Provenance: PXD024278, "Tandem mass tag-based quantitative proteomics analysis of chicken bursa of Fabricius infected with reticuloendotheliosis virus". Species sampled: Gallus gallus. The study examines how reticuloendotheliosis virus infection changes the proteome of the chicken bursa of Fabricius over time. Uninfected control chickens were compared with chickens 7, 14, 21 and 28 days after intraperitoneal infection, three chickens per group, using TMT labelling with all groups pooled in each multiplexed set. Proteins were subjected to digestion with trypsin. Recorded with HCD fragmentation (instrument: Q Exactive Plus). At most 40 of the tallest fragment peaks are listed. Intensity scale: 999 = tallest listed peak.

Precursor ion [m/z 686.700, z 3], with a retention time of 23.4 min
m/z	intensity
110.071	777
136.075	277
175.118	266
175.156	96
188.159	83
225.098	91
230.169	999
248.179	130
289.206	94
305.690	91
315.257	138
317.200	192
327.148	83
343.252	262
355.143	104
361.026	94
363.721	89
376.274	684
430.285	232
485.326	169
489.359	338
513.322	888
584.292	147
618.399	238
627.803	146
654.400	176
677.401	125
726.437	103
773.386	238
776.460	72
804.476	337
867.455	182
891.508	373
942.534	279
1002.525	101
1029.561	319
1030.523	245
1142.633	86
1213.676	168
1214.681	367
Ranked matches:
- [TMT6plex]-SPVPPC[Carbamidomethyl]YHSWELK[TMT6plex] (99%)
Chemical formula: C90[13C]8H146N20[15N]2O24S; Matched intensity: 67%; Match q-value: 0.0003; Protein match: Gem nuclear organelle associated protein 5 (GEMIN5, A0A8V0YL91); Protein's organism: Gallus gallus; Precursor neutral mass: 2057.078 Da
Explained peaks: y1+ 376.274, y2+ 489.359, y3+ 618.399, y4+ 804.476, y5+ 891.508, y10++ 773.386, b1+ 317.200, b3+ 513.322, b6+ 867.455, b7+ 1030.523, b8++ 584.292, b9++ 627.803, a1+ 289.206, a3+ 485.326, a7+ 1002.525, HS internal 225.098, PPC[Carbamidomethyl] internal 355.143, Imm-H 110.071, Imm-Y 136.075, tag ion 230.169